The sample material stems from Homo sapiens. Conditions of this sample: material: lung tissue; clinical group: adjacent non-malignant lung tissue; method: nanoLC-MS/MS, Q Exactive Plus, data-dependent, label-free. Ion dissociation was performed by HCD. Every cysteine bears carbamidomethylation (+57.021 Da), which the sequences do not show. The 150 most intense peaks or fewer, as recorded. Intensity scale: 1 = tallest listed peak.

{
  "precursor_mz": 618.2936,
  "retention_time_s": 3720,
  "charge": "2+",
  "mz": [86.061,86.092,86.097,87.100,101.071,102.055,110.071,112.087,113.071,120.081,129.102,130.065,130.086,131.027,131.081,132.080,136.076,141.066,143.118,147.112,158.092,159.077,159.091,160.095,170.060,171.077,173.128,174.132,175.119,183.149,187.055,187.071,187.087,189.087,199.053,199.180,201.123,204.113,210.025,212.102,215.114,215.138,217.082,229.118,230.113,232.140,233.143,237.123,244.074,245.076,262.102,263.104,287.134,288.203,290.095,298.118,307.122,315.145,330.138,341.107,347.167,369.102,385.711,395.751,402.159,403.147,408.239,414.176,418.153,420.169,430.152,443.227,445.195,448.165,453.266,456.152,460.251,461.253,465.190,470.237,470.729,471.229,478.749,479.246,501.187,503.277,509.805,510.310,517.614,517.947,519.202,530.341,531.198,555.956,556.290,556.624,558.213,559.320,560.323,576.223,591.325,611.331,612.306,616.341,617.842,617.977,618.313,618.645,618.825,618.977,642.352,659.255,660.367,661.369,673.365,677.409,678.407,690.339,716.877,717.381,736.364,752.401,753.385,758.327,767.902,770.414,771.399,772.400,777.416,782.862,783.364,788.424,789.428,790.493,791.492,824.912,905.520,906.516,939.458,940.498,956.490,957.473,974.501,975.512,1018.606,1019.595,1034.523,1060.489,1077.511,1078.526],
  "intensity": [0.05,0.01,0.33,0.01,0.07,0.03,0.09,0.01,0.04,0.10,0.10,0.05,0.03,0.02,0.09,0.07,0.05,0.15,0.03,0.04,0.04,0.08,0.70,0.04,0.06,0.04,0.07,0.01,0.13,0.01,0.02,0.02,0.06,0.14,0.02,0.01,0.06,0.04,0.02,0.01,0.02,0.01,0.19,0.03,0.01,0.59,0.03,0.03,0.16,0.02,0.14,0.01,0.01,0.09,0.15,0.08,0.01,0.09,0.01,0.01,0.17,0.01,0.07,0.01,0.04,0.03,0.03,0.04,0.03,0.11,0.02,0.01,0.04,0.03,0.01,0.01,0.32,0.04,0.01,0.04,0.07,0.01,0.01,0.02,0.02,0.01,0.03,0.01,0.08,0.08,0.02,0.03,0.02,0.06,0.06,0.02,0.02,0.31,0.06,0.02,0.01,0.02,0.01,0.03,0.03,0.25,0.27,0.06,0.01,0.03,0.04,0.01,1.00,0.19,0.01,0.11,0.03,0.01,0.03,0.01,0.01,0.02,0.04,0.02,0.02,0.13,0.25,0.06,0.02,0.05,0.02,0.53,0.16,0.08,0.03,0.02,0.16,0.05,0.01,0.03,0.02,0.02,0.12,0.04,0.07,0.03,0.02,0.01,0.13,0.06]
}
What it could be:
* TCWQTVIDGR (very high)
Mods: only the fixed ones; Precursor mass error: -3.1 ppm; Share of listed intensity explained: 56%; Bond coverage: 8 of 9; Source protein: Fibrillin-1 (FBN1, P35555); Position in protein: 852-861
Assigned peaks:
86.097 immonium L/I
87.100 immonium L/I iso1
101.071 immonium Q
112.087 immonium R-NH3
158.092 y_1-NH3+
159.091 immonium W
160.095 immonium W iso1
173.128 internal-TV-CO
174.132 internal-TV-CO iso1
175.119 y_1+
201.123 internal-TV
212.102 internal-QT-H2O
215.114 y_2-NH3+
229.118 internal-ID
230.113 internal-QT
232.140 y_2+
233.143 y_2+ iso1
244.074 b_2-H2O+
245.076 b_2-H2O+ iso1
315.145 internal-WQ
330.138 y_3-NH3+
347.167 y_3+
385.711 y_7-H2O++
420.169 a_3+
430.152 b_3-H2O+
443.227 y_4-NH3+
448.165 b_3+
460.251 y_4+
461.253 y_4+ iso1
478.749 y_8-H2O++
479.246 y_8-NH3++
558.213 b_4-H2O+
559.320 y_5+
560.323 y_5+ iso1
576.223 b_4+
642.352 y_6-H2O+
659.255 b_5-H2O+
660.367 y_6+
661.369 y_6+ iso1
758.327 b_6-H2O+
770.414 y_7-H2O+
771.399 y_7-NH3+
772.400 y_7-NH3+ iso1
788.424 y_7+
789.428 y_7+ iso1
956.490 y_8-H2O+
957.473 y_8-NH3+
974.501 y_8+
975.512 y_8+ iso1